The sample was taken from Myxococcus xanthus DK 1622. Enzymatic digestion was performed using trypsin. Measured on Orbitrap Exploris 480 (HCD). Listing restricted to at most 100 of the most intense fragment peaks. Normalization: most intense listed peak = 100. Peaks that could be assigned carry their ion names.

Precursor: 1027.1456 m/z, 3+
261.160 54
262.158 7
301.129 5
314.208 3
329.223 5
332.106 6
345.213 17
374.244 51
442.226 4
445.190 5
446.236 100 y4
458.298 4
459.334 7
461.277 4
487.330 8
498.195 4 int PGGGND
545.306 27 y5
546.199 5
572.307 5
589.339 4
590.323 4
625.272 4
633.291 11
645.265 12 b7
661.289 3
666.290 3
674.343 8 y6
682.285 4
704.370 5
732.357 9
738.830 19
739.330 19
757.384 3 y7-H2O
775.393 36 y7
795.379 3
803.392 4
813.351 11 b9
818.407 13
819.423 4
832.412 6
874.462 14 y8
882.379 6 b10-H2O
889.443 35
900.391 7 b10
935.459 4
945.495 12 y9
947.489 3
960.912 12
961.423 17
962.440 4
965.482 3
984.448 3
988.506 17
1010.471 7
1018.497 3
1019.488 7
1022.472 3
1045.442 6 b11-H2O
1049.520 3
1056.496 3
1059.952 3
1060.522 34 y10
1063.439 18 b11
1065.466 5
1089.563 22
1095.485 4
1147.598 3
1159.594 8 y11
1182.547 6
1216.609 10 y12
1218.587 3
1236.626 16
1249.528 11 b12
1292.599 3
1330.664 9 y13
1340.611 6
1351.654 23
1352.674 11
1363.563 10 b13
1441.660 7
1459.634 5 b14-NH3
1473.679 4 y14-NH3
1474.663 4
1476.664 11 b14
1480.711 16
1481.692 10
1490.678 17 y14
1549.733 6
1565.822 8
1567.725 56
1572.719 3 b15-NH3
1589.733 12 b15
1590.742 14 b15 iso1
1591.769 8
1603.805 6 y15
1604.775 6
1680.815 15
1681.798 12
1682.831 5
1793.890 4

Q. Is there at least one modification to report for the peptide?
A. Yes, modified as follows: carbamidomethylation on C16.

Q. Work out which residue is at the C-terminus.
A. R, arginine.

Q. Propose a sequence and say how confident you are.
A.
1. FPGGGNDPASYWNLLC(cam)NGVDAVTEVPSSR (99%)
Likely interfering peptide: FLLISEDFTVANDMLTPK [z=2] - 261.160: b2, 345.213: y3, 374.244: b3, 458.298: y4, 487.330: b4, 589.339: y5, 818.407: y7, 889.443: y8, 988.506: y9, 1089.563: y10, 1236.626: y11, 1351.654: y12, 1567.725: y14, 1680.815: y15, 1793.890: y16